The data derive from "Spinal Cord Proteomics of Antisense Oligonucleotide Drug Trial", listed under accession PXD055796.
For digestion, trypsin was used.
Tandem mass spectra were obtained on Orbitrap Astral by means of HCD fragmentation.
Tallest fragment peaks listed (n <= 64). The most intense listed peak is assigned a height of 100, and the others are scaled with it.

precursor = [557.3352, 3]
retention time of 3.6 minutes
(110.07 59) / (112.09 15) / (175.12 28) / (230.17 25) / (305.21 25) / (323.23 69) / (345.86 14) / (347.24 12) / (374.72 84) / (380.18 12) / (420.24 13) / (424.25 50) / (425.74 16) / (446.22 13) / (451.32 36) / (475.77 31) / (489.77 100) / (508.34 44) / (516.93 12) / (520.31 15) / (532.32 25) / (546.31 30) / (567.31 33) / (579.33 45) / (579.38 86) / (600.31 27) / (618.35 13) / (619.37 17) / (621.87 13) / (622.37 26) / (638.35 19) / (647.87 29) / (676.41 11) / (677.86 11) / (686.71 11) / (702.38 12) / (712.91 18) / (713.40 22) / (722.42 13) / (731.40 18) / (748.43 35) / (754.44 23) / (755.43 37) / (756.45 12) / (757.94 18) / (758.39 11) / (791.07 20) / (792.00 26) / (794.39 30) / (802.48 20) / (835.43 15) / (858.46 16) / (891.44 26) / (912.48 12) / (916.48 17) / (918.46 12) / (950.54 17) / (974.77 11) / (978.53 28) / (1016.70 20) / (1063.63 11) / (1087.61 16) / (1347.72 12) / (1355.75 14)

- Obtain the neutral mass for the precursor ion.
  Evaluating 3 × (m/z − 1.00728) gives 1668.984 Da.

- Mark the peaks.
  112.09: Imm-R-17, 305.21: intact tag, 374.72: b4(2+), 424.25: b5(2+), 451.32: y1, 489.77: b6(2+), 508.34: y2, 546.31: b7(2+), 579.38: y3, 731.40: b4-17, 748.43: b4, 950.54: a6, 978.53: b6

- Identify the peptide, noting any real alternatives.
  [TMTpro]-RATDVMIAGK[TMTpro]
Certainty: almost certain